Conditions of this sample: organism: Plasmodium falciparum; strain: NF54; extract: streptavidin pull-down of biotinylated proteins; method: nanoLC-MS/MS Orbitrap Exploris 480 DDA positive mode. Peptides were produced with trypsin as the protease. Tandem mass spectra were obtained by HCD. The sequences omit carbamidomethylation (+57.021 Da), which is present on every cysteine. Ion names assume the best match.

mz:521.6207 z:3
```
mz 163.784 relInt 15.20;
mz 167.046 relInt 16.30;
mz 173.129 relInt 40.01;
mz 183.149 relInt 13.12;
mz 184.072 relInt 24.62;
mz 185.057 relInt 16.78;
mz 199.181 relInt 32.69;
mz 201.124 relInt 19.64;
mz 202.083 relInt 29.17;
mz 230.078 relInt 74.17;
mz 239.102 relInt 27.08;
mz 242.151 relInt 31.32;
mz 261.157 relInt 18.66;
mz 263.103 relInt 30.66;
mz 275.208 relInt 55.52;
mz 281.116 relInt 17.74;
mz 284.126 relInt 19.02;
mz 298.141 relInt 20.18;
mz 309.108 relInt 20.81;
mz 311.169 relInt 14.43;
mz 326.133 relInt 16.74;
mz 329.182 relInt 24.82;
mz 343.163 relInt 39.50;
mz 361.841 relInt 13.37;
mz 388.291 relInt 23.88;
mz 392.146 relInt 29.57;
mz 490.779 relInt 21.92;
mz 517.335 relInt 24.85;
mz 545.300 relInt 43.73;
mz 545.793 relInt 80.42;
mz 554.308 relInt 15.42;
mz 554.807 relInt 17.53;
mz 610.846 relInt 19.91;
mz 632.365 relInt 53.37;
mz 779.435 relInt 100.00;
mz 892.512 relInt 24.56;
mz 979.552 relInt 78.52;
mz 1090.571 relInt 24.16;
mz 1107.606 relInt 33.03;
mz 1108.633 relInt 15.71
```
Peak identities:
779.44 → y6
545.79 → y9-NH3++
979.55 → y8
230.08 → b2
275.21 → y2
632.37 → y5
545.30 → y9-H2O++
173.13 → int(SL-CO)
343.16 → b3
1107.61 → y9
242.15 → int(LQ)
263.10 → int(FD)
392.15 → int(FDE)
202.08 → a2
517.34 → y4
329.18 → int(LQS)
892.51 → y7
1090.57 → y9-NH3
388.29 → y3
610.85 → y10++
201.12 → int(SL)
554.81 → y9++ iso1
326.13 → b3-NH3
554.31 → y9++
Peptide: NDLLQSLFDEIKK (prob. 99%)
PTMs: none | Calculated monoisotopic mass: 1561.8352 Da | Error: +3.3 ppm | Explained intensity: 75% | Bond coverage: 10 of 12 | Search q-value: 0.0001